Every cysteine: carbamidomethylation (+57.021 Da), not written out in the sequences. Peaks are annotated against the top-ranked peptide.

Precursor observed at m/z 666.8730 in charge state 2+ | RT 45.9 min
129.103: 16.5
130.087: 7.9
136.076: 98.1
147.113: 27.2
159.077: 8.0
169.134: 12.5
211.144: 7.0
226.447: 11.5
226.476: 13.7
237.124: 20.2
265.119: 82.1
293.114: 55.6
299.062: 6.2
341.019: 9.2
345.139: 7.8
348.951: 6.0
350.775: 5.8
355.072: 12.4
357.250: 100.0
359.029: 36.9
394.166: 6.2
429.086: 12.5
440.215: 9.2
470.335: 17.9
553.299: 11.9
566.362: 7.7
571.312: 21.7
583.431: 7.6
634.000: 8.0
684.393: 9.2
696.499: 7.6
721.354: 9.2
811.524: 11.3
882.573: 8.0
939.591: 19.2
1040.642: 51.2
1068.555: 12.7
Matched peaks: 129.103 is y1-H2O; 130.087 is y1-NH3; 136.076 is imm Y; 147.113 is y1; 159.077 is internal TG; 211.144 is internal IP; 265.119 is a2; 293.114 is b2; 345.139 is internal TGAD; 357.250 is y3; 394.166 is b3; 470.335 is y4; 696.499 is y6; 811.524 is y7; 882.573 is y8; 939.591 is y9; 1040.642 is y10
Suggested sequence: YETGADLLIPLK
Chance of being right: 99%
Alternatives: none
Modified residues: none | Chemical formula: C62H101N13O19 | Monoisotopic mass: 1331.7337 Da | Intensity explained: 69% | Bonds covered: 8 of 11 | Neutral mass: 1331.731 Da

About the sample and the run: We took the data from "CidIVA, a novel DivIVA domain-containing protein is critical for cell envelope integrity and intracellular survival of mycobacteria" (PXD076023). Recorded for this sample: organism: Mycobacterium smegmatis; material: cell lysate immunoprecipitate; treatment: anti-FLAG pull-down; time: 12 h growth. Digestion of the proteins employed trypsin. Precursors were fragmented using HCD; instrument: orbitrap.